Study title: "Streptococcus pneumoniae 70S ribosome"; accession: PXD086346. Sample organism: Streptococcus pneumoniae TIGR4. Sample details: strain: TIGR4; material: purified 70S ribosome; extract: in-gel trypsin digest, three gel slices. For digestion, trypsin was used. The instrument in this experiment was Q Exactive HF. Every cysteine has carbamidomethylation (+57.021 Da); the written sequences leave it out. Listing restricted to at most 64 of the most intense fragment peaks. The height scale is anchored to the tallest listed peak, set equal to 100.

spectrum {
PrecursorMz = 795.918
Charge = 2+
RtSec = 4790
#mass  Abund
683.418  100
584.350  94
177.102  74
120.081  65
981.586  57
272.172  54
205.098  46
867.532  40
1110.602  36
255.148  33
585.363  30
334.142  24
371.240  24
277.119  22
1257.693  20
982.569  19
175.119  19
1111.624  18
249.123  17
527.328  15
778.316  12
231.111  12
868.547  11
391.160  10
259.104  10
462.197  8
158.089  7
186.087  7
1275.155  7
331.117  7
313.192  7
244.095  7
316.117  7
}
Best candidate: GFEFENAIVGGVVPR (confidence 99%)
Modifications: none | Molecular formula: C73H111N19O21 | Monoisotopic mass: 1589.8202 Da | Matched intensity: 80% | Neutral mass: 1589.821 Da
Explained peaks:
  120.081 imm F
  175.119 y1
  177.102 a2
  186.087 internal NA
  205.098 b2
  244.095 internal EN
  249.123 internal FE-CO
  255.148 y2-NH3
  272.172 y2
  277.119 internal FE
  334.142 b3
  371.240 y3
  391.160 internal FEN
  462.197 internal FENA
  527.328 y5
  584.350 y6
  683.418 y7
  867.532 y9
  981.586 y10
  1257.693 y12